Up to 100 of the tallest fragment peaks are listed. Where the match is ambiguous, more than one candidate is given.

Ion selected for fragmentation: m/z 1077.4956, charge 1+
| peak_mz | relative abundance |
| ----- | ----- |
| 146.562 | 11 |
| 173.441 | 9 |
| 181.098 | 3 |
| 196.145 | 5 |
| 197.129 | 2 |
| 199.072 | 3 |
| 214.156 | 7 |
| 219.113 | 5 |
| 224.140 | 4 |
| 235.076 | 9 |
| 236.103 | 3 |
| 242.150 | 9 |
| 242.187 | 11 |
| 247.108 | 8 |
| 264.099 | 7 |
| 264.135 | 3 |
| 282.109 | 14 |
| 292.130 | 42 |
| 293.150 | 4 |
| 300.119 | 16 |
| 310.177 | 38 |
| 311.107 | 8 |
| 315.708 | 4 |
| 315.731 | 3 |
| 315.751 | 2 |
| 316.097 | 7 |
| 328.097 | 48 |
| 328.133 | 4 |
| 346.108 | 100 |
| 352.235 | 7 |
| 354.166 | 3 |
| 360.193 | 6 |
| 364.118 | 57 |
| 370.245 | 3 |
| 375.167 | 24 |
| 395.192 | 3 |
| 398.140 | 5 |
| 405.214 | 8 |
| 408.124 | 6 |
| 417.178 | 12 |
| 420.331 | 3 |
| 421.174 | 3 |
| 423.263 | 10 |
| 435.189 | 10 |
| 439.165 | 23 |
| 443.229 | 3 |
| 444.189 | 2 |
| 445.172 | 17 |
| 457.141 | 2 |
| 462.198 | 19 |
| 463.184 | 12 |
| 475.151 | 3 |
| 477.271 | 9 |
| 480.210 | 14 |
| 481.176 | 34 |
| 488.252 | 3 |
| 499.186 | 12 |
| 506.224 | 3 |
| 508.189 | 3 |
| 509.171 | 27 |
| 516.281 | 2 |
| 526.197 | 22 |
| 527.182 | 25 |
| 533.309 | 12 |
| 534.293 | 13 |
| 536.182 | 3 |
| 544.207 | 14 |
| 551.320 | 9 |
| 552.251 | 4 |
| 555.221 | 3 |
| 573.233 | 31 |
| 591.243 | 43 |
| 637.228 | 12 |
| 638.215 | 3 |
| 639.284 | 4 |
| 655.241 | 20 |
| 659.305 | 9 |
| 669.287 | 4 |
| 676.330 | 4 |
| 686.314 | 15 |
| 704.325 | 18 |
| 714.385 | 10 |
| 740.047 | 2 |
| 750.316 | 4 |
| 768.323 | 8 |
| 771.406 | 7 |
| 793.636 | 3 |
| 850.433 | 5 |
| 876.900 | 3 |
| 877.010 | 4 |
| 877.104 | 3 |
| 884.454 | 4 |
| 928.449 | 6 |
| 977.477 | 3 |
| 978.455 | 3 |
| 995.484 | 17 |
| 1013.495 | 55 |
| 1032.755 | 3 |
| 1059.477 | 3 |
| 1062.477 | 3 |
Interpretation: ESM[Oxidation]YQIKY
Confidence: high, 99%
Other possibilities: none
Modified residues: oxidation on M3; Elemental formula: C48H72N10O16S; Calculated monoisotopic mass: 1076.4848 Da; Precursor error: +3.2 ppm; Matched intensity: 42%; Cleavages seen: 4 of 7; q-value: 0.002; Species: Homo sapiens; Neutral mass: 1076.488 Da
Fragment ions: 364.118 -> b3 | 1013.495 -> precursor-64 | 591.243 -> b5-64 | 310.177 -> y2 | 509.171 -> b4-18 | 527.182 -> b4 | 439.165 -> internal-M[Oxidation]YQ | 526.197 -> internal-SM[Oxidation]YQ | 655.241 -> b5 | 704.325 -> b6-64 | 300.119 -> b3-64 | 534.293 -> y4-17 | 637.228 -> b5-18 | 533.309 -> y4-18 | 499.186 -> a4 | 463.184 -> b4-64 | 714.385 -> y5 | 423.263 -> y3 | 551.320 -> y4 | 768.323 -> b6 | 405.214 -> internal-YQI | 398.140 -> internal-SM[Oxidation]Y | 884.454 -> y7-64 | 552.251 -> internal-M[Oxidation]YQI | 750.316 -> b6-18 | 370.245 -> internal-QIK | 638.215 -> b5-17 | 1059.477 -> precursor-18

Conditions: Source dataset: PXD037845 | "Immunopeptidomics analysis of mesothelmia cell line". Sample origin: Homo sapiens. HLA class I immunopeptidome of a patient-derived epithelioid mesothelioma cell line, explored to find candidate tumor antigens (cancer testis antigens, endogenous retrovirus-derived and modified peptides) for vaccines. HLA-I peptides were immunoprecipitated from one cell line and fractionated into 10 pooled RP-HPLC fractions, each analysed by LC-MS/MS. Digestion enzyme: none used. Source instrument: Orbitrap Fusion.